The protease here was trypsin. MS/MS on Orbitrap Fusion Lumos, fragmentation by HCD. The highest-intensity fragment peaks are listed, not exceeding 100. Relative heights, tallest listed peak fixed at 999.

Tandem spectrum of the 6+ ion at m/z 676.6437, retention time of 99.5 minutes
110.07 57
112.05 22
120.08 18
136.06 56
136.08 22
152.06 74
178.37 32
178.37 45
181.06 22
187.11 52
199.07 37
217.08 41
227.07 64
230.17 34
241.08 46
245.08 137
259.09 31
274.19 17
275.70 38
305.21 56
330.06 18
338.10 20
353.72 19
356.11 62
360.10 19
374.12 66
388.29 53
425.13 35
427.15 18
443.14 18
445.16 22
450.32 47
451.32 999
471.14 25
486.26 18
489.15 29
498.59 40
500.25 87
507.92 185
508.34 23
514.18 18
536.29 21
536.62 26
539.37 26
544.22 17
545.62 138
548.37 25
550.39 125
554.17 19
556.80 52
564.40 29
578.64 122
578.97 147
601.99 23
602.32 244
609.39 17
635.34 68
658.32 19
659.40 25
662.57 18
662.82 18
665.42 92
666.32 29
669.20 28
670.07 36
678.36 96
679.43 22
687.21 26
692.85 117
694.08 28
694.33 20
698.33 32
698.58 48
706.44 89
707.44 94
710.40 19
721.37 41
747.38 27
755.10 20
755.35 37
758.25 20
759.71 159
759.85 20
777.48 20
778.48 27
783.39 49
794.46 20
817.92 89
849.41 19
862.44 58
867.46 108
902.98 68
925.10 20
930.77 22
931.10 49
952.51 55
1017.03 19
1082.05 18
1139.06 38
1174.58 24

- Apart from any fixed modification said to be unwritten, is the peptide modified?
  Yes - a TMTpro tag on the N-terminus, carbamidomethylation on C1, phosphorylation on S22 and a TMTpro tag on K31.

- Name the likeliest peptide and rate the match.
  - [+304.2071]-C[+57.0215]GSGPVHISGQHLVAVEEDAES[+79.9663]EDEDEEDVK[+304.2071] (confidence 0.99)

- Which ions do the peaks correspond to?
  y1 (451.32), y2 (550.39), y2++ (275.70), y3 (665.42), y4 (794.46), b4 (666.32), b6 (862.44), b7++ (500.25), b8++ (556.80), b11++ (692.85), b12+++ (507.92), b13++ (817.92), b13+++ (545.62), b14++ (867.46), b14+++ (578.64), b15++ (902.98), b15+++ (602.32), b16++ (952.51), b16+++ (635.34), b17++ (1017.03), b17+++ (678.36), b18+++ (721.37), b19++ (1139.06), b19+++ (759.71), b20++ (1174.58), b20+++ (783.39), internal ED-CO (217.08), internal ED-H2O (227.07), internal EE-H2O (241.08), internal ED (245.08), internal EE (259.09), internal EED-H2O (356.11), internal DED (360.10), internal EED (374.12), internal EEDA (445.16), internal EDED (489.15), imm(H) (110.07), tag ion (305.21), b14+++ M+1 (578.97)